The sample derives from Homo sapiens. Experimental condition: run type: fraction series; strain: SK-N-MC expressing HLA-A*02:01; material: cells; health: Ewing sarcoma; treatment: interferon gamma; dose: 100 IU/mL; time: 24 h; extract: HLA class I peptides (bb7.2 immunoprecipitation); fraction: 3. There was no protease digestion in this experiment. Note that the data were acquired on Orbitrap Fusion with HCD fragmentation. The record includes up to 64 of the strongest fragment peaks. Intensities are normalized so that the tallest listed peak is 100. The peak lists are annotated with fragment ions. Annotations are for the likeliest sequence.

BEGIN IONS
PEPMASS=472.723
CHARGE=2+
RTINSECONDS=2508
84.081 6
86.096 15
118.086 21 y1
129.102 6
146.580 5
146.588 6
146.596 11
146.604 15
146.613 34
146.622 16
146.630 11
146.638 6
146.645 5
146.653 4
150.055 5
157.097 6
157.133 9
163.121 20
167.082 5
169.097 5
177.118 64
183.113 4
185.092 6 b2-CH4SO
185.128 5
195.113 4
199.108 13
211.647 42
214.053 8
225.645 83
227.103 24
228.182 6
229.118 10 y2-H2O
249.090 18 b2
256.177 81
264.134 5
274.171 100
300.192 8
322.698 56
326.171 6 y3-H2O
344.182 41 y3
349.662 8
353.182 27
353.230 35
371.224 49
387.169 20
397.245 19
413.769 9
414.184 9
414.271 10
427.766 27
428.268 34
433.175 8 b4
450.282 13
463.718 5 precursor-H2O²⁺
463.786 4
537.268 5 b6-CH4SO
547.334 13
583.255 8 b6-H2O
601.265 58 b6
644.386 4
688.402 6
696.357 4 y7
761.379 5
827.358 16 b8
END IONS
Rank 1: TM[Oxidation]PSPAPEV (confidence 99%)
Intensity explained: 17%; Bonds covered: 4 of 8; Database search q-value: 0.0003; Protein's organism: Homo sapiens; Order taken from the database: T1-M2, P3-S4, P5-A6, P7-E8
Probably co-isolated: RVPPPPPIA (2+), giving 256.177: b2; 300.192: y3; 353.230: b3; 397.245: y4; 450.282: b4; 547.334: b5; 644.386: b6; 688.402: y7